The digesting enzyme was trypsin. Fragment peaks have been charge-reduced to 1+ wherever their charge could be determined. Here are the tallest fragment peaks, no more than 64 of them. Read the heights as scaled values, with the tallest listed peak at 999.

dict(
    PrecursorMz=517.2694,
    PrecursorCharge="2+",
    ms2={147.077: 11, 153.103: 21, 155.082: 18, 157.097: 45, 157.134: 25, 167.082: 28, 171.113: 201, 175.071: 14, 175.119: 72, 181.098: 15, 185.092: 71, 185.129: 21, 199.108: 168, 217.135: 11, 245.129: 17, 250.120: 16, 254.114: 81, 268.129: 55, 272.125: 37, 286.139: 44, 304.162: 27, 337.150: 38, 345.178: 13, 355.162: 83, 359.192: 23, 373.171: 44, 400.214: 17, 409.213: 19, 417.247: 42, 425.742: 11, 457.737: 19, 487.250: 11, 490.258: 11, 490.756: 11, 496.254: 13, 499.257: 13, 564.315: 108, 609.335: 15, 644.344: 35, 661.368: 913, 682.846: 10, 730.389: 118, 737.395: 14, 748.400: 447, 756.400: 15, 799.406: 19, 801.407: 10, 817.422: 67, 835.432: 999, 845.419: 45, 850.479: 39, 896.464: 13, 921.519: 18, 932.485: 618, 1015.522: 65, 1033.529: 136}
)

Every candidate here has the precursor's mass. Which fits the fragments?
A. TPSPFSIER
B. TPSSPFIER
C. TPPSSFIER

Selected: B, TPSSPFIER.

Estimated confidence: 99%
Assignments:
mz,ion
147.077,SS-CO internal
157.097,PS-CO internal
167.082,PS-H2O internal
171.113,a2
175.071,SS internal
175.119,y1
181.098,b2-H2O
185.092,PS internal
199.108,b2
217.135,PF-CO internal
245.129,PF internal
254.114,PSS-H2O internal
268.129,b3-H2O
272.125,PSS internal
286.139,b3
304.162,y2
345.178,a4
355.162,b4-H2O
373.171,b4
409.213,y7-H2O++
417.247,y3
457.737,y8-H2O++
564.315,y4
644.344,y5-NH3
661.368,y5
748.400,y6
817.422,y7-H2O
835.432,y7
932.485,y8
1033.529,parent